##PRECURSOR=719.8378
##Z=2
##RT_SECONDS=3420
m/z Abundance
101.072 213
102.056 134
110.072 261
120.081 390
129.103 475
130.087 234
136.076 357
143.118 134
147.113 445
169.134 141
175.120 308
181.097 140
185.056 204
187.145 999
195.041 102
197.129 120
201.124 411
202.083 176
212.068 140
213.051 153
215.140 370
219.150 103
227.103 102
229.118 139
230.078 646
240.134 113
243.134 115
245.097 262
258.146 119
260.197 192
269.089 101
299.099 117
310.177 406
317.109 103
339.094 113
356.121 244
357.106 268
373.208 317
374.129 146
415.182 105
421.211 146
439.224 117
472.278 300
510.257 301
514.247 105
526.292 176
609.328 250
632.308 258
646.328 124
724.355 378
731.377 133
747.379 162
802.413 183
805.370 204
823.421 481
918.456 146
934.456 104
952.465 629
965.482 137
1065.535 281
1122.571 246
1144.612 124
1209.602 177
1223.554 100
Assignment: DNSGLEVDVAEYK
P(correct): 99%
Modifications: none; Molecular formula: C61H95N15O25; Calculated mass: 1437.6624 Da; Error: -0.9 ppm; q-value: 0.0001; Protein's organism: Homo sapiens; Neutral mass: 1437.661 Da; Order taken from the database: D1-N2
Fragment matches: 147.113 [y(1) +K]; 310.177 [y(2) +Y]; 439.224 [y(3) +E]; 510.257 [y(4) +A]; 609.328 [y(5) +V]; 724.355 [y(6) +D]; 823.421 [y(7) +V]; 952.465 [y(8) +E]; 1122.571 [y(10) +GL]; 1209.602 [y(11) +S]; 230.078 [b(2) +DN]; 317.109 [b(3) +S]; 374.129 [b(4) +G]; 129.103 [y(1)-H2O]; 130.087 [y(1)-NH3]; 421.211 [y(3)-H2O]; 934.456 [y(8)-H2O]; 212.068 [b(2)-H2O]; 213.051 [b(2)-NH3]; 299.099 [b(3)-H2O]; 356.121 [b(4)-H2O]; 357.106 [b(4)-NH3]; 202.083 [a(2)]; 201.124 [EV-CO internal]; 215.140 [LE-CO internal]; 229.118 [EV internal]; 240.134 [SGL-H2O internal]; 243.134 [LE internal]; 258.146 [SGL internal]; 415.182 [DVAE internal]; 102.056 [immonium E]; 136.076 [immonium Y]

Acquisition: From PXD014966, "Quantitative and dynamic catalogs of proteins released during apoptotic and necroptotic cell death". The sample was sourced from Homo sapiens. The sample: time: 1 h; method: label-free. Peptides were produced with trypsin as the protease. Fragmentation used: HCD.